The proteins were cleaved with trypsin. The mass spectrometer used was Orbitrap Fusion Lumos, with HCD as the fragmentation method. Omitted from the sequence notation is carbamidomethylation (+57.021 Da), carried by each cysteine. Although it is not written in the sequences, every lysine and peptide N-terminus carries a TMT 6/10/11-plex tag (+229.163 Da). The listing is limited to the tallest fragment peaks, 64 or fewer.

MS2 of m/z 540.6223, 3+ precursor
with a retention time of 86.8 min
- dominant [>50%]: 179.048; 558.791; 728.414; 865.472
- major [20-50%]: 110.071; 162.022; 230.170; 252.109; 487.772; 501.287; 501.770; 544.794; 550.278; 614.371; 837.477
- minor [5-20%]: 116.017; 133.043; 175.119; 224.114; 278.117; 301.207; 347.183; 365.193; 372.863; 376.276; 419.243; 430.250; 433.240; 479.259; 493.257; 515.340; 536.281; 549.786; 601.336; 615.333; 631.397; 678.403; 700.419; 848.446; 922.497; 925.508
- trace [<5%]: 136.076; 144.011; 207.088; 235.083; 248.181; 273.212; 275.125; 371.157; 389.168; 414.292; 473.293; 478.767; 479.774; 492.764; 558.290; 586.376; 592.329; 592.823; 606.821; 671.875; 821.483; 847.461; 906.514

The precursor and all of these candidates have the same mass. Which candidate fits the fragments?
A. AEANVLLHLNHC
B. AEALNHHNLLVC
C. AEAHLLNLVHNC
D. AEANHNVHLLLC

B - AEALNHHNLLVC. Matched b and y ions per candidate: 5 for A, 13 for B, 4 for C and 5 for D.

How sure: 99%
Identified fragments:
y1 179.05
y2 278.12
b1 301.21
b2 430.25
b3 501.29
b4 614.37
b5 728.41
b6 865.47
b6++ 433.24
b7++ 501.77
b8++ 558.79
b9++ 615.33
b10++ 671.88
b6-H2O 847.46
b6-NH3 848.45
b7-H2O++ 492.76
b7-NH3++ 493.26
b8-H2O++ 549.79
b8-NH3++ 550.28
b9-NH3++ 606.82
a1 273.21
a3 473.29
a4 586.38
a5 700.42
a6 837.48
int NH-CO 224.11
int NH 252.11
int HH 275.13
int LNH 365.19
int NHH 389.17
immonium H 110.07
immonium C(cam) 133.04
cleaved tag 230.17